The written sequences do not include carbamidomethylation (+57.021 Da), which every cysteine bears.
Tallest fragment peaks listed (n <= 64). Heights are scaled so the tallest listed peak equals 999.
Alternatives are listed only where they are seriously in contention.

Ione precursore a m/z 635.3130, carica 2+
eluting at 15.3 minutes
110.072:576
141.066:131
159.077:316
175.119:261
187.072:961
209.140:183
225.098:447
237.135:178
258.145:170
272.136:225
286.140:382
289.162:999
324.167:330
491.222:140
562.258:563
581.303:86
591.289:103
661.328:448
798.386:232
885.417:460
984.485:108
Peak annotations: 175.119: y1 | 289.162: y2 | 491.222: y4 | 562.258: y5 | 661.328: y6 | 798.386: y7 | 885.417: y8 | 984.485: y9 | 187.072: b2 | 286.140: b3 | 272.136: y2-NH3 | 591.289: b6-H2O | 159.077: a2 | 258.145: a3 | 209.140: int(HV-CO) | 225.098: int(SH) | 237.135: int(HV) | 324.167: int(VSH) | 110.072: immonium H
Best candidate: GEVVSHVASDNR
Reliability: 99%
Chemical formula: C51H84N18O20
Monoisotopic mass: 1268.6109 Da
Explained intensity: 97%
Cleavages seen: 9 of 11
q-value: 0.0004
Residues whose order the peaks leave open: G1-E2, S9-D10

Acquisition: The enzyme used for digestion was trypsin. Note that the instrument was Q Exactive.